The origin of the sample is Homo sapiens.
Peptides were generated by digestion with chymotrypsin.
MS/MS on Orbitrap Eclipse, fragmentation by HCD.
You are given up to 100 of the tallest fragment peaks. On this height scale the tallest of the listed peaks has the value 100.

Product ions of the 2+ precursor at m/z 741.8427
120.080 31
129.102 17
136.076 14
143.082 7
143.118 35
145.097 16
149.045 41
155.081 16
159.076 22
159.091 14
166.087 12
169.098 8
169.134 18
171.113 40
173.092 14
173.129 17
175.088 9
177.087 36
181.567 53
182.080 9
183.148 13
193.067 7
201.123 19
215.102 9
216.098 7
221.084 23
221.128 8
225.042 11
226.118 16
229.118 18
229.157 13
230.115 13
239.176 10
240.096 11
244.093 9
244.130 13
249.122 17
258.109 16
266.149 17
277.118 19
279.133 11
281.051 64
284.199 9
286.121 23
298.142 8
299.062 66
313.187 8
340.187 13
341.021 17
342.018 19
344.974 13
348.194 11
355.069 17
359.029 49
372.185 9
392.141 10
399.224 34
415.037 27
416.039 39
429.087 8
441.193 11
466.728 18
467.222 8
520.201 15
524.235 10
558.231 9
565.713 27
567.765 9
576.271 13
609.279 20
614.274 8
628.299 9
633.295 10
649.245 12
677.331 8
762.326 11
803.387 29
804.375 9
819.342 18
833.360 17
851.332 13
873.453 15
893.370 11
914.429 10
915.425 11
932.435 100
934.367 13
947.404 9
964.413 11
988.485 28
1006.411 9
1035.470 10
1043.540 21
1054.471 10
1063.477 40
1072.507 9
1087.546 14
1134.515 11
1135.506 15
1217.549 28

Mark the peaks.
177.087: y2 +AS | 171.113: b2 +VA | 284.199: b3 +L | 399.224: b4 +D | 803.387: b7 +FEQ | 932.435: b8 +E | 1063.477: b9 +M | 1134.515: b10 +A | 159.076: y2-18 | 230.115: y3-18 | 914.429: b8-18 | 1217.549: b11-18 | 143.118: a2 | 226.118: int. ATA-18 | 244.130: int. ATA | 520.201: int. DFEQ | 120.080: imm. F | 915.425: b8-18 isotope

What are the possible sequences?
VALDFEQEMATAAS
Reliability: 99%

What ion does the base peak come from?
m/z 932.435 is identified as b8, representing the first 8 residues (VALDFEQE), charge 1+.

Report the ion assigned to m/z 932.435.
The annotation at m/z 932.435 is b8, which stands for the first 8 residues (VALDFEQE), charge 1+.

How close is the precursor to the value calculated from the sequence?
Computed m/z 741.8427, giving 0.0 ppm error.